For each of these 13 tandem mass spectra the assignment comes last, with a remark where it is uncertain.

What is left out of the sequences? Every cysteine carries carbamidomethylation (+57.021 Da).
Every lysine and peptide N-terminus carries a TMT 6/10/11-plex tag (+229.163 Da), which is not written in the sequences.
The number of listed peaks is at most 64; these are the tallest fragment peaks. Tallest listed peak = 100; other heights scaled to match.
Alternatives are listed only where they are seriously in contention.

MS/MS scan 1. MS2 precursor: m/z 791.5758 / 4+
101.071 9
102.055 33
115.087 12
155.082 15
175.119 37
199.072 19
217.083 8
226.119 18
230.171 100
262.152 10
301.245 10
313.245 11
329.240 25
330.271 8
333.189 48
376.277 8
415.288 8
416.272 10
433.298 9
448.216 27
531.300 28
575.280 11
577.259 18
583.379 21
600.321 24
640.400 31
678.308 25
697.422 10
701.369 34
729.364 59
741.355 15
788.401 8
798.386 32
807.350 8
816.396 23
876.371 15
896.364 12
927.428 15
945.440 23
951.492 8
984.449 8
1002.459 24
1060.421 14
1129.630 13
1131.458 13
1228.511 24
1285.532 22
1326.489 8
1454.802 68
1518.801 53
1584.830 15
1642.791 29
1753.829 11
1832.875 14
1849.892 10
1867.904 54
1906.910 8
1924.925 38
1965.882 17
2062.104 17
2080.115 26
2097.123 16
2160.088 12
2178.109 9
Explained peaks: {"intact tag": 230.171, "b5-H3PO4+": 729.364, "y3+": 333.189, "y1+": 175.119, "immonium E": 102.055, "internal-GPQK": 640.400, "b3+": 531.300, "y4+": 448.216, "b1+": 329.240, "y6+": 678.308, "b4-H3PO4+": 600.321, "b8-H3PO4+": 1002.459, "b6-H3PO4+": 816.396, "b7-H3PO4+": 945.440, "internal-PQK": 583.379, "y5+": 577.259, "internal-GPA": 226.119, "y16-H3PO4+": 1965.882, "y8-H3PO4+": 876.371, "b11-H3PO4+": 1584.830, "b6-H2O+": 896.364, "y2+": 262.152, "a1+": 301.245, "b2+": 416.272, "immonium Q": 101.071, "y7+": 807.350, "y12-H3PO4+": 1326.489}
Likeliest peptide: VSDS(ph)ESEGPQKGPAS(ph)DS(ph)ETEDASR
Estimated confidence: 0.95
Molecular formula: C112[13C]8H196N31[15N]2O60P3
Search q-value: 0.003
Protein's organism: Homo sapiens

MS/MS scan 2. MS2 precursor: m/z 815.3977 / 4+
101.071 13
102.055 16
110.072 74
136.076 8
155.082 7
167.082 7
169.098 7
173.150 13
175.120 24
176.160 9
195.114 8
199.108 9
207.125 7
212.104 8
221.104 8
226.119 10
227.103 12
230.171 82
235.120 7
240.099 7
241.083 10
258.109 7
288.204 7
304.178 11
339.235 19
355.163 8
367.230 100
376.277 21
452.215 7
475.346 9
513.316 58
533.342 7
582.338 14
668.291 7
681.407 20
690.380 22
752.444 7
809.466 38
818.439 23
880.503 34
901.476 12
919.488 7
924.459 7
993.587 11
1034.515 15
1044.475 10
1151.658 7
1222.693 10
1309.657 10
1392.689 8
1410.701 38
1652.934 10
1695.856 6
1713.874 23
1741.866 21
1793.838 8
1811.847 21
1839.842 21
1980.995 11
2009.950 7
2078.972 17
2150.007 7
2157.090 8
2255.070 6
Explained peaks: {"b1+": 367.230, "intact tag": 230.171, "immonium H": 110.072, "y5+": 513.316, "y9-H3PO4+": 809.466, "b11-H3PO4+": 1410.701, "y10-H3PO4+": 880.503, "y1+": 175.120, "b5+": 818.439, "b4+": 690.380, "b14+": 1839.842, "b14-H3PO4+": 1741.866, "a14+": 1811.847, "y7-H3PO4+": 681.407, "a1+": 339.235, "b17-H2O+": 2078.972, "immonium E": 102.055, "b7+": 1034.515, "y6-H3PO4+": 582.338, "immonium Q": 101.071, "internal-PE": 227.103, "b6-H2O+": 901.476, "y11-H3PO4+": 993.587, "b10-H2O+": 1309.657, "y18-H3PO4+": 1652.934, "y14-H3PO4+": 1222.693, "internal-PGA": 226.119, "internal-PE-CO": 199.108, "internal-PEQ": 355.163, "internal-PP": 195.114, "internal-PH-CO": 207.125, "internal-PG": 155.082, "internal-PPEQTN(deam)": 668.291, "y13-H3PO4+": 1151.658, "b18-H2O+": 2150.007, "b16+": 2009.950, "internal-EQ": 258.109, "y8-H3PO4+": 752.444, "internal-PH": 235.120, "y2+": 288.204, "internal-EQ-H2O": 240.099, "b6+": 919.488, "a3+": 533.342, "internal-PPEQ": 452.215}
Likeliest peptide: HPPEQTN(deam)GVHT(ph)PPHVASALAGAVS(ph)PGALR
Estimated confidence: 0.90
Molecular formula: C133[13C]4H219N40[15N]O47P2
Protein's organism: Homo sapiens

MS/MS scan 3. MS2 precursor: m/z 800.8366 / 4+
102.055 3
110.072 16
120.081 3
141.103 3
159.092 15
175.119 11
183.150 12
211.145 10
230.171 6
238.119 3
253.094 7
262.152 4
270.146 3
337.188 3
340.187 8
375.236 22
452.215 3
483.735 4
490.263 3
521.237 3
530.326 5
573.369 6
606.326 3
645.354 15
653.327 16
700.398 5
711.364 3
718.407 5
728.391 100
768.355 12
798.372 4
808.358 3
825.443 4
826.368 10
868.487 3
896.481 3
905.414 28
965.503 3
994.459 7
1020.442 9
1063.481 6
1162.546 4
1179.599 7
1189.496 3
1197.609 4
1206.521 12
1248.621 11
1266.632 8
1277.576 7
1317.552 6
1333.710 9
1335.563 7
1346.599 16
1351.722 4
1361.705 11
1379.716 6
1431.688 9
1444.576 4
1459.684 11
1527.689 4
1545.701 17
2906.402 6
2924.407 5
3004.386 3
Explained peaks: {"b5-H3PO4+": 728.391, "y7+": 905.414, "y3+": 375.236, "y12+": 1545.701, "y5+": 653.327, "immonium H": 110.072, "immonium W": 159.092, "b4+": 645.354, "internal-IP-CO": 183.150, "y6+": 768.355, "y9+": 1206.521, "y1+": 175.119, "b5+": 826.368, "internal-IP": 211.145, "y8+": 1020.442, "internal-PLE": 340.187, "b10-H3PO4+": 1277.576, "b7+": 994.459, "y10+": 1335.563, "internal-DH": 253.094, "b8-H3PO4+": 1063.481, "y10-H2O+": 1317.552, "intact tag": 230.171, "b3+": 530.326, "y12-H2O+": 1527.689, "y2+": 262.152, "a5+": 798.372, "b11-H3PO4+": 1444.576, "b6-H3PO4+": 825.443, "b9-H3PO4+": 1162.546, "immonium E": 102.055, "y4+": 490.263, "y9-NH3+": 1189.496, "b5-H2O+": 808.358, "b7-H3PO4+": 896.481}
Likeliest peptide: SGRDT(ph)PAS(ph)VDS(ph)IPLEWDHDYDLSR
Estimated confidence: 0.99
Molecular formula: C125[13C]4H198N34[15N]O54P3
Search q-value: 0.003
Protein's organism: Homo sapiens

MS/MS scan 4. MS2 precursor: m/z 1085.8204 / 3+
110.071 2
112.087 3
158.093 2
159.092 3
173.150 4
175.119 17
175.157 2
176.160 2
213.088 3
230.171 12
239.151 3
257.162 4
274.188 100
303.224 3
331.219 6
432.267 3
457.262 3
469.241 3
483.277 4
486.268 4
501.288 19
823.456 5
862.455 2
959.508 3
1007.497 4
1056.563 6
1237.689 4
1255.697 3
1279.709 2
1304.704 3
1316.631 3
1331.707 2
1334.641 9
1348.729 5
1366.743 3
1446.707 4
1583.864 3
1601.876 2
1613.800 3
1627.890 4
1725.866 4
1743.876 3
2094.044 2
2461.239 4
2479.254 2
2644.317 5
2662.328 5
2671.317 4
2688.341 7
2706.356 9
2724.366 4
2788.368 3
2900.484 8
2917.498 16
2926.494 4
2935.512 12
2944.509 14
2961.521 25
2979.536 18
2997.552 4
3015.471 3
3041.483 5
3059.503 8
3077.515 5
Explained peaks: {"y2+": 274.188, "b3-H3PO4+": 501.288, "y1+": 175.119, "intact tag": 230.171, "y11+": 1334.641, "b1+": 331.219, "y2-NH3+": 257.162, "y4+": 486.268, "b12-H3PO4+": 1446.707, "b8-H3PO4++": 483.277, "y8+": 1007.497, "y4-NH3+": 469.241, "internal-PD": 213.088, "y14-H3PO4+": 1613.800, "immonium R-NH3": 112.087, "b2+": 432.267, "immonium W": 159.092, "y11-H2O+": 1316.631, "a1+": 303.224, "y1-NH3+": 158.093, "b11-H3PO4+": 1279.709}
Likeliest peptide: TTS(ph)PGGRPSARS(ph)PLS(ph)PTETFSWPDVR
Estimated confidence: 0.85
Also possible: none of these (prob. 0.15)
Molecular formula: C129[13C]4H211N37[15N]O51P3
Protein's organism: Homo sapiens

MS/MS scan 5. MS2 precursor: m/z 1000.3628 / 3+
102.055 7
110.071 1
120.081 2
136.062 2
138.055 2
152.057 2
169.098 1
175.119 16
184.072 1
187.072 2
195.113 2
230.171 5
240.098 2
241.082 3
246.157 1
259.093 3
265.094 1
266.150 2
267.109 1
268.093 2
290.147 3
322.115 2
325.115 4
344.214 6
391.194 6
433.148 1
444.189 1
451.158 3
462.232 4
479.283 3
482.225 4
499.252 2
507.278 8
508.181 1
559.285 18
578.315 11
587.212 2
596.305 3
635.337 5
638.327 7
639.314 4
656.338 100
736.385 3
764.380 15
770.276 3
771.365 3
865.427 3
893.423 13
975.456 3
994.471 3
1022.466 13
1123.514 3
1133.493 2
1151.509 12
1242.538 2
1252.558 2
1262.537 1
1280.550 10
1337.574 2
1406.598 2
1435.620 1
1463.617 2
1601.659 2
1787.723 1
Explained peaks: {"y6+": 656.338, "y5+": 559.285, "y1+": 175.119, "b5+": 764.380, "b6+": 893.423, "b7+": 1022.466, "b8+": 1151.509, "b3+": 578.315, "b9+": 1280.550, "b2+": 507.278, "y6-H2O+": 638.327, "immonium E": 102.055, "y3+": 391.194, "b1+": 344.214, "b4+": 635.337, "intact tag": 230.171, "y4+": 462.232, "y6-NH3+": 639.314, "internal-PPATD": 482.225, "internal-EE-H2O": 241.082, "y2+": 290.147, "internal-EE": 259.093, "y9+": 975.456, "a7+": 994.471, "a2+": 479.283, "a8+": 1123.514, "a5+": 736.385, "y7+": 771.365, "a6+": 865.427, "immonium F": 120.081, "internal-PPA": 266.150, "b12-H3PO4+": 1463.617, "b8-H2O+": 1133.493, "internal-GE": 187.072, "a9+": 1252.558, "b10+": 1337.574, "b11-H3PO4+": 1406.598, "internal-PP": 195.113, "internal-PA": 169.098, "b9-H2O+": 1262.537}
Likeliest peptide: NYAGEEEEEGS(ph)GS(ph)S(ph)EGFDPPATDR
Estimated confidence: 0.98
Molecular formula: C111[13C]4H171N29[15N]O58P3
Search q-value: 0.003
Protein's organism: Homo sapiens

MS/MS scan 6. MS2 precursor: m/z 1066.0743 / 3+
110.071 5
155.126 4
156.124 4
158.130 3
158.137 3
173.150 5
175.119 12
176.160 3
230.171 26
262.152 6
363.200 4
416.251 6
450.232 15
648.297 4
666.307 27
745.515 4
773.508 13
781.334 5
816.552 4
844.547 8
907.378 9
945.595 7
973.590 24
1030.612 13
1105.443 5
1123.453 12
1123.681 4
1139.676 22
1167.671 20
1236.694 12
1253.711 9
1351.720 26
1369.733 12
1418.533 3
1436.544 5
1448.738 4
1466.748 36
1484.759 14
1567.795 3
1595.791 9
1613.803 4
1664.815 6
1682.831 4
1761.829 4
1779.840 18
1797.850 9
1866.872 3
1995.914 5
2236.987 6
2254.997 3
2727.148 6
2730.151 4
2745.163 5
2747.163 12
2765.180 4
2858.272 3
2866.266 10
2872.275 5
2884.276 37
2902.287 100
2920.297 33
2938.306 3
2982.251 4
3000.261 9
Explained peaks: {"b9-H2O+": 1466.748, "y6+": 666.307, "b8-H2O+": 1351.720, "intact tag": 230.171, "b4+": 973.590, "a6+": 1139.676, "b6+": 1167.671, "y4+": 450.232, "b9+": 1484.759, "b5+": 1030.612, "b2+": 773.508, "b8+": 1369.733, "b7-H2O+": 1236.694, "y1+": 175.119, "y9-H3PO4+": 907.378, "b12-H3PO4+": 1797.850, "b10-H2O+": 1595.791, "b3+": 844.547, "a4+": 945.595, "b1+": 416.251, "y2+": 262.152, "y7+": 781.334, "immonium H": 110.071, "a3+": 816.552, "y6-H2O+": 648.297, "b11-H3PO4+": 1682.831, "y3+": 363.200, "b10+": 1613.803, "a2+": 745.515}
Likeliest peptide: WKAEGHSDDES(ph)DS(ph)EGS(ph)DSESTSR
Estimated confidence: 0.85
Also possible: WKAEGHS(ph)DDES(ph)DSEGS(ph)DSESTSR (prob. 0.10)
The peaks do not settle the modification site.
Molecular formula: C113[13C]8H187N32[15N]2O61P3
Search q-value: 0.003
Protein's organism: Homo sapiens

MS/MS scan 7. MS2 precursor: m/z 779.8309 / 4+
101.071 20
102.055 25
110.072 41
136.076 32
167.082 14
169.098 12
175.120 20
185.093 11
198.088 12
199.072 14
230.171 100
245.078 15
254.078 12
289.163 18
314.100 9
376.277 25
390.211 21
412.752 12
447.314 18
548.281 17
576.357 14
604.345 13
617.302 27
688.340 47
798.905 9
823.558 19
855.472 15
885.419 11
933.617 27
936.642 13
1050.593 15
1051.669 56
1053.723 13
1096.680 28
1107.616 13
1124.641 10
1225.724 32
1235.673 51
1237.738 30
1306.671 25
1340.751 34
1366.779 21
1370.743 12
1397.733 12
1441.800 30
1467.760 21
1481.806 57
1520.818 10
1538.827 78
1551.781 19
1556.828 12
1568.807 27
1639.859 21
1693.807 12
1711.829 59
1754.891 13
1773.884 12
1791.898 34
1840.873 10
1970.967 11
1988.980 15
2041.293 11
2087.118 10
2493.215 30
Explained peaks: {"intact tag": 230.171, "b10+": 1538.827, "b9+": 1481.806, "b5+": 1051.669, "y8-H3PO4+": 688.340, "immonium H": 110.072, "b7+": 1237.738, "y7-H3PO4+": 617.302, "immonium E": 102.055, "b8+": 1366.779, "y4+": 390.211, "immonium Q": 101.071, "y1+": 175.120, "b3+": 823.558, "y3+": 289.163, "y6+": 548.281, "b4+": 936.642, "b10-H2O+": 1520.818}
Likeliest peptide: VKHLDGEEDGSS(ph)DQS(ph)QAS(ph)GTTGGR
Estimated confidence: 0.40
Also possible: VKHLDGEEDGS(ph)S(ph)DQSQAS(ph)GTTGGR (prob. 0.30); VKHLDGEEDGS(ph)SDQS(ph)QAS(ph)GTTGGR (prob. 0.25)
The peaks do not settle the modification site.
Protein's organism: Homo sapiens

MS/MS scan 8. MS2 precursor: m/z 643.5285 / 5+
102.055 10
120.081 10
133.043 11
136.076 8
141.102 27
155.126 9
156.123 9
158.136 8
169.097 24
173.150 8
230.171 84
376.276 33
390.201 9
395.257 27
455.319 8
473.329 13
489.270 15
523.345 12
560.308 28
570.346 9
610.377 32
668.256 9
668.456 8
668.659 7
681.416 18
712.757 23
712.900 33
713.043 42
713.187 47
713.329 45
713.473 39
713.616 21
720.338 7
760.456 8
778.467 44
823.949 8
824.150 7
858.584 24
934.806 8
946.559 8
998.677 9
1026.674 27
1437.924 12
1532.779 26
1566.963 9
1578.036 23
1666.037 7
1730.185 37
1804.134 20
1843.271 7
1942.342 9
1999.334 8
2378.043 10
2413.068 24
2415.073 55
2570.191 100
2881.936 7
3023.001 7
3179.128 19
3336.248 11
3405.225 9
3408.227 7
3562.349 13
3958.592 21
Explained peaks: {"intact tag": 230.171, "y5+": 778.467, "y1+": 376.276, "y3+": 610.377, "b3+": 560.308, "y4+": 681.416, "b2+": 489.270, "y2+": 523.345, "immonium C(cam)": 133.043, "immonium F": 120.081, "b1+": 390.201, "y5-H2O+": 760.456, "y7+": 946.559, "b4+": 720.338}
Likeliest peptide: CVACQNPDKPS(ph)PSTSVPAPASFK via the M+1 peak
Estimated confidence: 0.55
Also possible: CVACQNPDKPSPS(ph)TSVPAPASFK via the M+1 peak (prob. 0.15); CVACQNPDKPSPSTS(ph)VPAPASFK via the M+1 peak (prob. 0.10); CVACQNPDKPSPST(ph)SVPAPASFK via the M+1 peak (prob. 0.10)
The peaks do not settle the modification site.
Protein's organism: Homo sapiens

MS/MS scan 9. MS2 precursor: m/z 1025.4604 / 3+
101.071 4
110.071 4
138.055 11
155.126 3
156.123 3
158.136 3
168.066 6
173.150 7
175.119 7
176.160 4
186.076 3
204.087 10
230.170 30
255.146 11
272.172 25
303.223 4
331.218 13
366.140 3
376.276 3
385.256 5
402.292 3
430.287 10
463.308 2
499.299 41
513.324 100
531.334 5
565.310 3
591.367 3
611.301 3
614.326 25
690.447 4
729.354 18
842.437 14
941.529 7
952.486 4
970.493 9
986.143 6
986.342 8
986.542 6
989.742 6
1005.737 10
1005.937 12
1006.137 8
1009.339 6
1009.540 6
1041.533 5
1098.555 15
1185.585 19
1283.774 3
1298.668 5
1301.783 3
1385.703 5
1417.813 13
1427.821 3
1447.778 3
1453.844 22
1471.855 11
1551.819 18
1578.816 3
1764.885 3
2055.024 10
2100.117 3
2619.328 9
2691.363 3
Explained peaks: {"y7-H2O++": 499.299, "intact tag": 230.170, "y1+": 175.119, "immonium Q": 101.071, "y4+": 690.447, "y11+": 1447.778, "y14+": 1764.885, "y12+": 1578.816}
Likeliest peptide: CDQAGSSDMEADMAMETLPDGTKR
Estimated confidence: 0.60
Also possible: none of these (prob. 0.40)

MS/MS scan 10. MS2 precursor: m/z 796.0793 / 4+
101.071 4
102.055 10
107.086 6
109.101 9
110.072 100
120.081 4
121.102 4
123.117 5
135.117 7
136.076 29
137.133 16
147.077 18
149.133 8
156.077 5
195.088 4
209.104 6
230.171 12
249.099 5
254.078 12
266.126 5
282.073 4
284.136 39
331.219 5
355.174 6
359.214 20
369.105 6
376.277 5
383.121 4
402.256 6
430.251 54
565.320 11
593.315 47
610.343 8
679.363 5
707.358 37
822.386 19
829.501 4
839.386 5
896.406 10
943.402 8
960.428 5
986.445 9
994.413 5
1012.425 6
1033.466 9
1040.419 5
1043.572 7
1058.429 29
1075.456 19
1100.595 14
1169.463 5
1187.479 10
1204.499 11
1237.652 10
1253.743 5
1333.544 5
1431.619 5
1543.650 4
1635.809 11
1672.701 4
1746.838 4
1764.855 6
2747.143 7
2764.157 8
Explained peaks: none
Likeliest peptide: no peptide assigned

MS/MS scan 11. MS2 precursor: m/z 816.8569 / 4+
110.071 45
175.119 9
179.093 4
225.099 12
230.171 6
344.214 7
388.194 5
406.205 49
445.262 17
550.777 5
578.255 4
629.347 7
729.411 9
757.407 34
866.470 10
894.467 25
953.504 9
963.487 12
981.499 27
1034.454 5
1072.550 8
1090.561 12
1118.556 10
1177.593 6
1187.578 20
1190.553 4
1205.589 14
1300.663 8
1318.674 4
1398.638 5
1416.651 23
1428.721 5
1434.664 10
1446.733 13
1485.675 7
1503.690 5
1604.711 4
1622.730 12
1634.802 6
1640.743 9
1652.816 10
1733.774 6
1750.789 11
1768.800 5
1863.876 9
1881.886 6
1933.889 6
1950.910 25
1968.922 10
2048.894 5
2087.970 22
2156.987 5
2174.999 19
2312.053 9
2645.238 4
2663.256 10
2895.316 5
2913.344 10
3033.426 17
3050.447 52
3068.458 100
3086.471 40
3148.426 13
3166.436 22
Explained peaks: {"y4+": 406.205, "immonium H": 110.071, "b5+": 757.407, "b7+": 981.499, "b6+": 894.467, "y15-H3PO4+": 1416.651, "b9-H2O+": 1187.578, "b2+": 445.262, "b9+": 1205.589, "b11+": 1446.733, "b7-H2O+": 963.487, "a8+": 1090.561, "internal-HS": 225.099, "b13+": 1750.789, "b8+": 1118.556, "a6+": 866.470, "b13-H3PO4+": 1652.816, "y1+": 175.119, "a7+": 953.504, "a5+": 729.411, "b10-H2O+": 1300.663, "b4+": 629.347, "b1+": 344.214, "intact tag": 230.171, "b13-NH3+": 1733.774, "a9+": 1177.593, "b11-H2O+": 1428.721, "b8-H2O++": 550.777, "y12-H3PO4+": 1034.454, "y20-H3PO4+": 2048.894, "y4-H2O+": 388.194, "y13-H3PO4+": 1190.553, "y6+": 578.255, "b10+": 1318.674}
Likeliest peptide: NTPSQHSHSIQHS(ph)PERS(ph)GSGSVGN(deam)GSSR
Estimated confidence: 0.90
Molecular formula: C121[13C]4H201N44[15N]O54P2
Protein's organism: Homo sapiens

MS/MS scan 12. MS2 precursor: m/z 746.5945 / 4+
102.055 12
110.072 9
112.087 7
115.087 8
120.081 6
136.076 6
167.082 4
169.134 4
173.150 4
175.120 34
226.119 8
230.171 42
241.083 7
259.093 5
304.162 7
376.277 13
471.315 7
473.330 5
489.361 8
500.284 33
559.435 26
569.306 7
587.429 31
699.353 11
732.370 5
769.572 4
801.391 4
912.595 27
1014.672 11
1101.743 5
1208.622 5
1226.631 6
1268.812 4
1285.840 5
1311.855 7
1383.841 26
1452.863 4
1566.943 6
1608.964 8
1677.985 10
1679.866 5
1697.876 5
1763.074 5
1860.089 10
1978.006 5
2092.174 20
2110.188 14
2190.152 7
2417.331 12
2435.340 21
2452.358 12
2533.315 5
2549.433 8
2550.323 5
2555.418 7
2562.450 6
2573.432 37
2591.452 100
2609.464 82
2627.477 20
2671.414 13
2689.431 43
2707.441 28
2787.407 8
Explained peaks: {"intact tag": 230.171, "y1+": 175.120, "y4+": 500.284, "b1+": 587.429, "b4+": 912.595, "a1+": 559.435, "b8+": 1383.841, "immonium E": 102.055, "b10-H3PO4+": 1608.964, "y5-H3PO4+": 569.306, "immonium R-NH3": 112.087, "y2+": 304.162, "immonium Y": 136.076, "y6-H3PO4+": 732.370, "a3+": 769.572, "b7+": 1268.812, "b9-H3PO4+": 1452.863}
Likeliest peptide: KPIDSLRDS(ph)RS(ph)LS(ph)YS(ph)PVER
Estimated confidence: 0.90
Molecular formula: C110[13C]8H201N31[15N]2O48P4
Protein's organism: Homo sapiens

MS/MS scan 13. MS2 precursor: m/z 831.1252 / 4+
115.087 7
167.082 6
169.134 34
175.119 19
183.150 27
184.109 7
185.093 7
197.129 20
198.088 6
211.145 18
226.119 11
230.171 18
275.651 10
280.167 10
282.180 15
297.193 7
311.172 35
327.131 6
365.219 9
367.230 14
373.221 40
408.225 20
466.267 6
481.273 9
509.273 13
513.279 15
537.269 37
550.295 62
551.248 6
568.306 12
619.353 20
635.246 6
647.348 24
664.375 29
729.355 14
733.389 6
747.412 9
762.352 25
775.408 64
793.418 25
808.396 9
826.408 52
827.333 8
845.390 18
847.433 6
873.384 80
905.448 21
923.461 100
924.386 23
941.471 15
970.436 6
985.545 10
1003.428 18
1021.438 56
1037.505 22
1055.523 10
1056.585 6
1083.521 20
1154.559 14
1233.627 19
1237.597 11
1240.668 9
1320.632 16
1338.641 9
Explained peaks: {"y9-H3PO4+": 923.461, "b6+": 873.384, "b6-H3PO4+": 775.408, "b4-H3PO4+": 550.295, "y9+": 1021.438, "y8-H3PO4+": 826.408, "y3+": 373.221, "internal-PVN": 311.172, "internal-PV-CO": 169.134, "internal-PL-CO": 183.150, "b5-H3PO4+": 647.348, "y8+": 924.386, "y10-H3PO4+": 1037.505, "internal-PVNP": 408.225, "internal-PV": 197.129, "b8+": 1083.521, "y12-H3PO4+": 1233.627, "y1+": 175.119, "internal-PL": 211.145, "intact tag": 230.171, "a6+": 845.390, "y9-H2O+": 1003.428, "y5-H3PO4+": 513.279, "internal-PLA": 282.180, "y7-H3PO4+": 729.355, "b9+": 1154.559, "b1+": 367.230, "b10-H2O+": 1237.597, "internal-PQ": 226.119, "b8-H3PO4+": 985.545, "a8+": 1055.523, "b4-H3PO4++": 275.651, "b11-H3PO4+": 1338.641, "b3+": 481.273, "y7+": 827.333, "internal-PS": 185.093, "internal-PS-H2O": 167.082, "b9-H3PO4+": 1056.585, "b7+": 970.436}
Likeliest peptide: HGGS(ph)PQPLATT(ph)PLSQEPVNPPSEAS(ph)PTR
Estimated confidence: 0.65
Also possible: HGGS(ph)PQPLAT(ph)TPLSQEPVNPPSEAS(ph)PTR (prob. 0.25); HGGS(ph)PQPLATTPLS(ph)QEPVNPPSEAS(ph)PTR (prob. 0.10)
The peaks do not settle the modification site.
Protein's organism: Homo sapiens

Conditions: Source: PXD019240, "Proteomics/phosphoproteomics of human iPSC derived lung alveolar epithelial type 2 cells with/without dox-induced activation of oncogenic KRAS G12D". The specimen is from Homo sapiens. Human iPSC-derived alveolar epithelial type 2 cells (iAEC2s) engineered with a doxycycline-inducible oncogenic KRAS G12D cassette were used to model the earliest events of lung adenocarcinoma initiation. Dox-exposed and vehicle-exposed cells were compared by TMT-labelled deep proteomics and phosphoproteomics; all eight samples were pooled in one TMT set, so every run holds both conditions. Peptides were generated by digestion with trypsin. The peptides were measured on Q Exactive HF-X. Charge deconvolution was applied to those fragments whose charge was readable.